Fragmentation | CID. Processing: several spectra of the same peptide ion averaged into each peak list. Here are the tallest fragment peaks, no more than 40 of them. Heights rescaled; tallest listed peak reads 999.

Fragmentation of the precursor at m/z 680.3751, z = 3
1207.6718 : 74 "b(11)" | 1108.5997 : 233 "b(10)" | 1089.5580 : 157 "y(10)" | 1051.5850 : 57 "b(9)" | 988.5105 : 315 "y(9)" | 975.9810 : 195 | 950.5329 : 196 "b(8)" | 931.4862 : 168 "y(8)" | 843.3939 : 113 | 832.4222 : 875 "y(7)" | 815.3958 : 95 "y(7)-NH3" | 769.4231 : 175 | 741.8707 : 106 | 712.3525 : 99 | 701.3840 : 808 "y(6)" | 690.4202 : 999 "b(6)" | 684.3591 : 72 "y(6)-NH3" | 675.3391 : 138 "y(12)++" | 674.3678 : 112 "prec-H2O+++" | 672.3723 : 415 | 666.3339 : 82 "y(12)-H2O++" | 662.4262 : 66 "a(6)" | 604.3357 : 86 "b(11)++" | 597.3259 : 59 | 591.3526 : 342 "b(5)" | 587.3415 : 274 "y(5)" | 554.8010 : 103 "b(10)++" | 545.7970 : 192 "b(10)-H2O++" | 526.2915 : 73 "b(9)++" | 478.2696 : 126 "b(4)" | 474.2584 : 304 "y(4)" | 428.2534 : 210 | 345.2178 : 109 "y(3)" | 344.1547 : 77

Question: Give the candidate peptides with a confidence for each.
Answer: VLQHLVPYTGVMNLEGLR
ID confidence: very high

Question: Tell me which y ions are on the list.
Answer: y3, y4, y5, y6, y7, y8, y9, y10 and y12.